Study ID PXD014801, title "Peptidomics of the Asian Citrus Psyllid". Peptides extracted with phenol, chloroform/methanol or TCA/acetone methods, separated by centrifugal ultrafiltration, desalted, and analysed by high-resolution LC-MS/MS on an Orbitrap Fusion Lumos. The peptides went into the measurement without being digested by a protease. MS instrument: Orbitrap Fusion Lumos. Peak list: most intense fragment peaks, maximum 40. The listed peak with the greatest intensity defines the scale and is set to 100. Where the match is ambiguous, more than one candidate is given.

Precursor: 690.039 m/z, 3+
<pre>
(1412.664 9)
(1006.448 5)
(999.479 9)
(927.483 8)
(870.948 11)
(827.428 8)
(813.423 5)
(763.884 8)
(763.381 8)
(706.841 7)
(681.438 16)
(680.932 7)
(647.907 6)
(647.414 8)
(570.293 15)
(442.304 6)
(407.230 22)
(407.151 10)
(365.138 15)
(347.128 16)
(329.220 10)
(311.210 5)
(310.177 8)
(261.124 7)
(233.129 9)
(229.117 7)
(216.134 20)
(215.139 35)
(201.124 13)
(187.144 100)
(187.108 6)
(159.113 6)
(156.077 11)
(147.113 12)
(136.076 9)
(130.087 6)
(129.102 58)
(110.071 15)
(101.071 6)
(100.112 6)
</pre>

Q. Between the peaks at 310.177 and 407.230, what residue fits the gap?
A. Observed difference: 97.053. Matching residue: proline (P). Residue mass: 97.053.

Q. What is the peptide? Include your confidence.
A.
- TIISKLGGGLEGEKDYPYK (prob. 99%)

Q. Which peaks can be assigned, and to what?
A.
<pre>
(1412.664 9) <y13+>
(1006.448 5) <unassigned>
(999.479 9) <y8+>
(927.483 8) <y17++>
(870.948 11) <y16++>
(827.428 8) <y15++>
(813.423 5) <y6+>
(763.884 8) <y14++ 13C>
(763.381 8) <y14++>
(706.841 7) <y13++>
(681.438 16) <unassigned>
(680.932 7) <unassigned>
(647.907 6) <unassigned>
(647.414 8) <unassigned>
(570.293 15) <y4+>
(442.304 6) <internal IISK>
(407.230 22) <y3+>
(407.151 10) <unassigned>
(365.138 15) <unassigned>
(347.128 16) <unassigned>
(329.220 10) <internal ISK>
(311.210 5) <internal ISK-H2O>
(310.177 8) <y2+>
(261.124 7) <internal YP>
(233.129 9) <internal YP-CO>
(229.117 7) <unassigned>
(216.134 20) <internal SK>
(215.139 35) <b2+>
(201.124 13) <internal IS>
(187.144 100) <a2+>
(187.108 6) <unassigned>
(159.113 6) <unassigned>
(156.077 11) <unassigned>
(147.113 12) <y1+>
(136.076 9) <immonium Y>
(130.087 6) <y1-NH3+>
(129.102 58) <y1-H2O+>
(110.071 15) <unassigned>
(101.071 6) <unassigned>
(100.112 6) <unassigned>
</pre>